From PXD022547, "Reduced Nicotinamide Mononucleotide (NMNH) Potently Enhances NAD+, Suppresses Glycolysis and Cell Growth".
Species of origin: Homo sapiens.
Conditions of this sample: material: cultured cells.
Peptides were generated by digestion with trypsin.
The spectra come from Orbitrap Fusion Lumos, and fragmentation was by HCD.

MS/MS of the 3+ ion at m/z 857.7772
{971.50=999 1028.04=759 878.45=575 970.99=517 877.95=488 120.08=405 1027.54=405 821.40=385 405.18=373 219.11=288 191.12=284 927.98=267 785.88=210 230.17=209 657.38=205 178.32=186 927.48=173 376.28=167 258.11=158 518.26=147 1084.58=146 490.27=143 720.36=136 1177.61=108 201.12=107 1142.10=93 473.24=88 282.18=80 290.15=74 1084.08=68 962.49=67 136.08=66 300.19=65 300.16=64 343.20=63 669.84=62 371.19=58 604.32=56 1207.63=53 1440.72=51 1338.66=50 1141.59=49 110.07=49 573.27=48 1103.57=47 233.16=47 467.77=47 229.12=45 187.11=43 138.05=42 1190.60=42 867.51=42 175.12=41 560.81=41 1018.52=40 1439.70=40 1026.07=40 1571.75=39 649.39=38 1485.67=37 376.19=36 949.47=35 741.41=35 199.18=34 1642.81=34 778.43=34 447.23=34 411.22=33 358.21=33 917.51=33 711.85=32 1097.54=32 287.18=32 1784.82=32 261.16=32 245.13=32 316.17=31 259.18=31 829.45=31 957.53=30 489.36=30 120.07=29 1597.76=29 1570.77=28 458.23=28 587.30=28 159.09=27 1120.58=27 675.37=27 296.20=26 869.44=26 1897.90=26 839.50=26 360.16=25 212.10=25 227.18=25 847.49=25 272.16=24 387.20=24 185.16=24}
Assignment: FAADIISVLAMTMSGEREC[Carbamidomethyl]LK[TMT6plex]
Assignment confidence: 0.99
Close rivals: nothing close
Modified residues: carbamidomethylation on C19 and a TMT 6/10/11-plex tag on K21; Precursor error: -0.5 ppm; Explained intensity: 80%; Bonds covered: 18 of 20; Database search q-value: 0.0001; Taxon: Homo sapiens; Observed mass: 2570.310 Da; Order not fixed by the main ion series: F1-A2, G15-E16
Explained peaks: y15^2 isotope = 971.50 | y16^2 isotope = 1028.04 | y13^2 isotope = 878.45 | y15^2 = 970.99 | y13^2 = 877.95 | imm. F = 120.08 | y16^2 = 1027.54 | y12^2 = 821.40 | b4 = 405.18 | b2 = 219.11 | a2 = 191.12 | y14^2 isotope = 927.98 | y11^2 = 785.88 | intact tag = 230.17 | y14^2 = 927.48 | y1 = 376.28 | internal AAD = 258.11 | b5 = 518.26 | y17^2 isotope = 1084.58 | a5 = 490.27 | y10^2 = 720.36 | internal IS = 201.12 | internal ISV-18 = 282.18 | b3 = 290.15 | y17^2 = 1084.08 | internal ISV = 300.19 | internal ADI = 300.16 | y9^2 = 669.84 | internal AADI = 371.19 | y8^2 = 604.32 | y8 = 1207.63 | y10 isotope = 1440.72 | y9 = 1338.66 | y18^2 = 1141.59 | y7-17 = 1103.57 | y5^2 = 467.77 | internal DI = 229.12 | internal SV = 187.11 | y8-17 = 1190.60 | y7^2 = 560.81 | y16-18^2 = 1018.52 | y10 = 1439.70 | y3 = 649.39 | internal II-28 = 199.18 | y4 = 778.43 | y5-17 = 917.51 | y10-17^2 = 711.85 | internal LAM = 316.17 | y2 = 489.36 | y11 = 1570.77 | y13-17^2 = 869.44 | internal II = 227.18